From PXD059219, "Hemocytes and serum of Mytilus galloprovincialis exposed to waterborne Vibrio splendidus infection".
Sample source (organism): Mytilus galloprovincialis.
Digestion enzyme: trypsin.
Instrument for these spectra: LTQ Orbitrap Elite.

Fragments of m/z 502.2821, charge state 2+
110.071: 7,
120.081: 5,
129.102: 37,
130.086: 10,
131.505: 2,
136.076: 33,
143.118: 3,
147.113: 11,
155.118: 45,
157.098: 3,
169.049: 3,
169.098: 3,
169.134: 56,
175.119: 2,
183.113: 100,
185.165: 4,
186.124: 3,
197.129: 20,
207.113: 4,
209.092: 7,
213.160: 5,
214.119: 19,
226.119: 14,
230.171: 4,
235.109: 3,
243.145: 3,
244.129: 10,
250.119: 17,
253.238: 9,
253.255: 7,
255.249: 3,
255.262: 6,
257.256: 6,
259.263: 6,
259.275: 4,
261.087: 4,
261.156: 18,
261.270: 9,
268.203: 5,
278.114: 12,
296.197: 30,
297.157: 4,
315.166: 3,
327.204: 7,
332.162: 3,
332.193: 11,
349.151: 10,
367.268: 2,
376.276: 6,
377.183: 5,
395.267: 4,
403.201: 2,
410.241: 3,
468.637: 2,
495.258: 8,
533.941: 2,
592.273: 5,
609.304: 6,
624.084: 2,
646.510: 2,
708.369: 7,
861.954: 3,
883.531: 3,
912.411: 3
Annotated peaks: y1 +K 147.113; y2 +N 261.156; y3 +A 332.193; y4 +Y 495.258; y5 +N 609.304; y6 +V 708.369; b2 +[Delta:H(2)C(2)]-VG 183.113; b3 +L 296.197; b4 +V 395.267; y1-H2O 129.102; y1-NH3 130.086; y2-H2O 243.145; y2-NH3 244.129; y3-NH3 315.166; y5-NH3 592.273; a2 155.118; a3 268.203; a4 367.268; internal LV-CO 185.165; internal VN-CO 186.124; internal YA-CO 207.113; internal LV 213.160; internal VN 214.119; internal YA 235.109; internal NY-CO 250.119; internal NY 278.114; internal LVN 327.204; internal NYA 349.151; internal VNY 377.183; imm(Y) 136.076
Rank 1: [Delta:H(2)C(2)]-VGLVNYANK (very likely)
Theoretical neutral mass: 1002.5498 Da; Intensity explained: 67%; Residues whose order the peaks leave open: V1-G2